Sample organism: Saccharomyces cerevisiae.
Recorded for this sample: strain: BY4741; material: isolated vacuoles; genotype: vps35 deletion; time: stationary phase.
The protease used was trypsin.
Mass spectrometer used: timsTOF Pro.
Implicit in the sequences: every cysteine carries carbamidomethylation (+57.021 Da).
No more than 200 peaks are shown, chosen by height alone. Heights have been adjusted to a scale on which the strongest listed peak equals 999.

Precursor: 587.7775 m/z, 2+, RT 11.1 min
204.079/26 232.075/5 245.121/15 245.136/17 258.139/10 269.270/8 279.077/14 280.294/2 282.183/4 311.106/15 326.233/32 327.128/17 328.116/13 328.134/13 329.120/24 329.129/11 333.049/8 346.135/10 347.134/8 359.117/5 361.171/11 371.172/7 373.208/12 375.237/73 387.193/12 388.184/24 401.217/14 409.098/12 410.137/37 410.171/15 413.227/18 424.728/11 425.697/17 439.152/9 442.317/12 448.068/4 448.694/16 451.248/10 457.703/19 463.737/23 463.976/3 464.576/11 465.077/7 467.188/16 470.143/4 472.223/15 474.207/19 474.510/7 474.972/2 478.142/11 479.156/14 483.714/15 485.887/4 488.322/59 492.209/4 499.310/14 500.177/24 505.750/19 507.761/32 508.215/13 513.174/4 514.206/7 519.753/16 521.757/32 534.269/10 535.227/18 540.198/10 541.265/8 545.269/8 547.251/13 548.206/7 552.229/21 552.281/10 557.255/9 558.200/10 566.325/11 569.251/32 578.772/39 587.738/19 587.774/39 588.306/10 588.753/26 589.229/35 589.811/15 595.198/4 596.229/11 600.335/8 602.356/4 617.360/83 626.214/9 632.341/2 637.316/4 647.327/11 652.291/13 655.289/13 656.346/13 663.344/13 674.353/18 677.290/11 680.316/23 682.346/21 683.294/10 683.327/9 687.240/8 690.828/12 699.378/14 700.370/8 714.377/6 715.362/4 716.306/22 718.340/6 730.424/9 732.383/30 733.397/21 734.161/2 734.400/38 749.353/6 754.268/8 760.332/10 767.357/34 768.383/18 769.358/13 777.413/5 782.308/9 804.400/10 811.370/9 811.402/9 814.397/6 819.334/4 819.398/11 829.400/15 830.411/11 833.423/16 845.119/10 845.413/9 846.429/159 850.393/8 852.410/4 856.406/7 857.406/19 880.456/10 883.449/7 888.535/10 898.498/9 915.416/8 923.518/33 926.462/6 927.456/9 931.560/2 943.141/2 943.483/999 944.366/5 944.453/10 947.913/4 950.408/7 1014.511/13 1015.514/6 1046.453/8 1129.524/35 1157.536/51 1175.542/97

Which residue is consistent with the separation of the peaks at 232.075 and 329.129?
A gap of 97.054 fits proline (P), residue mass 97.053.

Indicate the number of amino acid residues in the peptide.
10 residues long.

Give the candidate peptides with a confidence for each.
{"CAPNDELISR": "99%"}

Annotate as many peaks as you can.
375.237 y3 +ISR
488.322 y4 +L
617.360 y5 +E
732.383 y6 +D
846.429 y7 +N
943.483 y8 +P
1014.511 y9 +A
507.761 y9²⁺
232.075 b2 +CA
329.129 b3 +P
558.200 b5 +ND
687.240 b6 +E
245.121 y2-NH3
600.335 y5-NH3
714.377 y6-H2O
715.362 y6-NH3
829.400 y7-NH3
926.462 y8-NH3
463.737 y8-NH3²⁺
540.198 b5-H2O
782.308 b7-H2O
204.079 a2
578.772 p-H2O²⁺
587.774 p²⁺
327.128 int PND
359.117 int NDE
569.251 int PNDEL
1015.514 y9 isotope